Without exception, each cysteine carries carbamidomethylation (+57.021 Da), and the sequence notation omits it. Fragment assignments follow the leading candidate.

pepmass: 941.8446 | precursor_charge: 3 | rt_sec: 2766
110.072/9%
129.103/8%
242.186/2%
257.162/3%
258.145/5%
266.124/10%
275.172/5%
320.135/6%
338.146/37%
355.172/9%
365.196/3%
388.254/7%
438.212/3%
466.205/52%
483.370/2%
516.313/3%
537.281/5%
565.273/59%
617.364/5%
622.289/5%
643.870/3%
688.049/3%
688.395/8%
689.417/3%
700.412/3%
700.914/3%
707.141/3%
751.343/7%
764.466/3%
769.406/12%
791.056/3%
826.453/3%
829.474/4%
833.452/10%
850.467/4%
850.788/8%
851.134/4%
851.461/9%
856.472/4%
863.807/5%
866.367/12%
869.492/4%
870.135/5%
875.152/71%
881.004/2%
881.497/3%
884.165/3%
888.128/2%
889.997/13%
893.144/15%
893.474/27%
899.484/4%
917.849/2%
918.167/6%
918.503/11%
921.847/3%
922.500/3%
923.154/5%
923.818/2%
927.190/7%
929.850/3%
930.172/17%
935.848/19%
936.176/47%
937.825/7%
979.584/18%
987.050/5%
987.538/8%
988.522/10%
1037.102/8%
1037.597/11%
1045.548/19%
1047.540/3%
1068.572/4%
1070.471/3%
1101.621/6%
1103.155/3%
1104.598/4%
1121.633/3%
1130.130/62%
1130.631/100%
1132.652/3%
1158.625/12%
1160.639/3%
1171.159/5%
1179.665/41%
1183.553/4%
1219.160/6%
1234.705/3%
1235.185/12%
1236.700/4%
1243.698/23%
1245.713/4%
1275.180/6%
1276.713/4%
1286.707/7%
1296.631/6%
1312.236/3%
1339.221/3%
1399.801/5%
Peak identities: 110.072 -> imm. H | 129.103 -> y1-H2O | 242.186 -> int LK | 257.162 -> y2-H2O | 258.145 -> y2-NH3 | 266.124 -> int HQ | 275.172 -> y2 | 320.135 -> b3-H2O | 338.146 -> b3 | 365.196 -> int HQV | 388.254 -> y3 | 438.212 -> a4 | 466.205 -> b4 | 483.370 -> int LKIK | 516.313 -> y4 | 537.281 -> a5 | 565.273 -> b5 | 617.364 -> y5 | 622.289 -> b6 | 643.870 -> y11++ | 688.395 -> y6 | 700.412 -> y12++ | 700.914 -> y12++ isotope | 751.343 -> b7 | 764.466 -> y13++ | 769.406 -> b14++ | 833.452 -> b15++ | 851.461 -> y7 | 866.367 -> b8 | 875.152 -> y23+++ | 881.004 -> b16-H2O++ | 881.497 -> b16-NH3++ | 889.997 -> b16++ | 918.167 -> y24+++ | 918.503 -> b17++ | 935.848 -> precursor-H2O+++ | 936.176 -> precursor-NH3+++ | 979.584 -> y17++ | 987.050 -> b18++ | 988.522 -> y8 | 1037.102 -> y18++ | 1037.597 -> y18++ isotope | 1045.548 -> y9 | 1068.572 -> b19++ | 1070.471 -> b10 | 1101.621 -> y19++ | 1121.633 -> y20-NH3++ | 1130.130 -> y20++ | 1130.631 -> y20++ isotope | 1158.625 -> y10 | 1171.159 -> y21-NH3++ | 1179.665 -> y21++ | 1183.553 -> b11 | 1234.705 -> y22-H2O++ | 1235.185 -> y22-NH3++ | 1243.698 -> y22++ | 1275.180 -> b23++ | 1286.707 -> y11 | 1296.631 -> b12 | 1312.236 -> y23++ | 1339.221 -> b24++ | 1399.801 -> y12
Best match: AEHQVGEDGFLLKIKLGHYATQLQK
P(correct): 99%
Mods: none; Chemical formula: C128H203N35O37; Monoisotopic mass: 2822.5079 Da; Bonds covered: 23 of 24; Protein match: Signal transducer and activator of transcription 5A (STAT5A, P42229); Location: 72-96; Taxon: Homo sapiens; Precursor neutral mass: 2822.512 Da; Stretches of unproven order: G9-F10

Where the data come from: Sample from Homo sapiens. Peptides were generated by digestion with trypsin. Which fragmentation method? HCD.